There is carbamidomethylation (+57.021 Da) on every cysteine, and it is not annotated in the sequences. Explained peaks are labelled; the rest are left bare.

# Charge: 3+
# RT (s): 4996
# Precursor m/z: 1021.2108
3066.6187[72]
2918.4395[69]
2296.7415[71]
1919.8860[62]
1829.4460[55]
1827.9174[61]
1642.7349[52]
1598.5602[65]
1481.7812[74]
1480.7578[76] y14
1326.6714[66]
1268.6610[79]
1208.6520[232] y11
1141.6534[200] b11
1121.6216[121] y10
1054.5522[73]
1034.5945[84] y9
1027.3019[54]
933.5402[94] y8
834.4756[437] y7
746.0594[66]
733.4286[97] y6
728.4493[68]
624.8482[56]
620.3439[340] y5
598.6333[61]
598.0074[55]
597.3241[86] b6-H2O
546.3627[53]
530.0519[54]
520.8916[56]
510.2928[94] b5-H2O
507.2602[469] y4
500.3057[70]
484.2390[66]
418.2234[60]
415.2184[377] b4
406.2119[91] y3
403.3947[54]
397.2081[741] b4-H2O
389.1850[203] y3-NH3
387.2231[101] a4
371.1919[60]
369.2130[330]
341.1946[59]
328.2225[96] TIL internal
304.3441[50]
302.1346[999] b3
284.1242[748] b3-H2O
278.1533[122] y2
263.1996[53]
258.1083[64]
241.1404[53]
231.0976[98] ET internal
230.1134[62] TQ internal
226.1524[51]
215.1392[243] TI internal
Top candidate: AETILSGTVIRPVEDGSQSSTVTIITQMK - 0.99
Elemental formula: C130H225N35O47S | Theoretical neutral mass: 3060.6013 Da | Precursor error: +3.0 ppm | Bond coverage: 14 of 28 | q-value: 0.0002 | Measured neutral mass: 3060.611 Da | Stretches of unproven order: A1-T3, L5-R11, P12-D15, G16-Q18, M28-K29

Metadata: Cleaved with trypsin. Data acquired on Q Exactive.